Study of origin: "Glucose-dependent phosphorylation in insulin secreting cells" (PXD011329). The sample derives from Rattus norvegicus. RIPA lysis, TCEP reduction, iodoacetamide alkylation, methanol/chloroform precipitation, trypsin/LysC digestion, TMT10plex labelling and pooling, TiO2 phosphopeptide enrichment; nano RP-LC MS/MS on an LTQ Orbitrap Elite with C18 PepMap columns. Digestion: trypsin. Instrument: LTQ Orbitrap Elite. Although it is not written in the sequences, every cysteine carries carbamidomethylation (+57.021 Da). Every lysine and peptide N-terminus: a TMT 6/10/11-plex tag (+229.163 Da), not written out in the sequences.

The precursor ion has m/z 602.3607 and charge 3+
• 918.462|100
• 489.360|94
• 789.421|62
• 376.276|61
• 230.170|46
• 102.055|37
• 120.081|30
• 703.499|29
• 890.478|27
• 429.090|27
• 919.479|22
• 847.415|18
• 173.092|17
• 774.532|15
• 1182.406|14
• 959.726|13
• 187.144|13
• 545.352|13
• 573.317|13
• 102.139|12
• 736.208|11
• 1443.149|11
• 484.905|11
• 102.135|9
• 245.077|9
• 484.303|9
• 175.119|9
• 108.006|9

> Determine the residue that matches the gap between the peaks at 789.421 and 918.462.
The spacing of 129.041 matches glutamate (E), whose residue mass is 129.043.

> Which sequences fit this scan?
TLTEDEIATILK
ID confidence: almost certain

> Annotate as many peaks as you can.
{"102.055": "Imm-E", "173.092": "int. AT", "230.170": "intact tag", "245.077": "int. ED", "376.276": "y1", "489.360": "y2", "545.352": "b3", "703.499": "y4", "774.532": "y5", "789.421": "b5", "918.462": "b6"}

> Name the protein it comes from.
Serine/threonine-protein kinase 3 (Stk3, O54748), residues 117 to 128.

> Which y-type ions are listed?
y1, y2, y4 and y5.

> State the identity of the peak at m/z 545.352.
m/z 545.352 is labelled b3, which refers to the first 3 residues (TLT), charge 1+.